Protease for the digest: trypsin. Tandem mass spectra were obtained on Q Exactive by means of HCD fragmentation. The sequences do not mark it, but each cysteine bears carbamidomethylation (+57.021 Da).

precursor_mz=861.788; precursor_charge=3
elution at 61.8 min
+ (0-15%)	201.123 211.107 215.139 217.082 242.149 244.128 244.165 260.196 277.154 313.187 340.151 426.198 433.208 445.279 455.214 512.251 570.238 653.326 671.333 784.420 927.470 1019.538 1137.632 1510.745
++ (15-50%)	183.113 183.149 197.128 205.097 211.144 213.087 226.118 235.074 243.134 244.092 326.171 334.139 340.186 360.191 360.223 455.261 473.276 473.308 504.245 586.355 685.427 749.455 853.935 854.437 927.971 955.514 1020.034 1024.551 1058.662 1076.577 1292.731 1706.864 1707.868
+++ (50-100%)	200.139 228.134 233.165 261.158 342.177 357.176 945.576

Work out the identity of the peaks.
ion	m/z
y2 +NK	261.16
y3 +V	360.22
y4 +L	473.31
y6 +YL	749.46
y8 +PV	945.58
y9 +L	1058.66
y11 +SM[Oxidation]	1292.73
b2 +NI	228.13
b3 +N	342.18
b4 +I	455.26
b6 +SE	671.33
b7 +I	784.42
y2-NH3	244.13
b2-NH3	211.11
b6-H2O	653.33
a2	200.14
internal PVY	360.19
internal LPVY	473.28
internal PVYLLV	685.43

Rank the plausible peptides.
NINISEIEQSYSM[Oxidation]LPVYLLVNK
Confidence: 0.99

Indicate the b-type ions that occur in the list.
b2, b3, b4, b6 and b7.

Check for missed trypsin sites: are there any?
None were missed.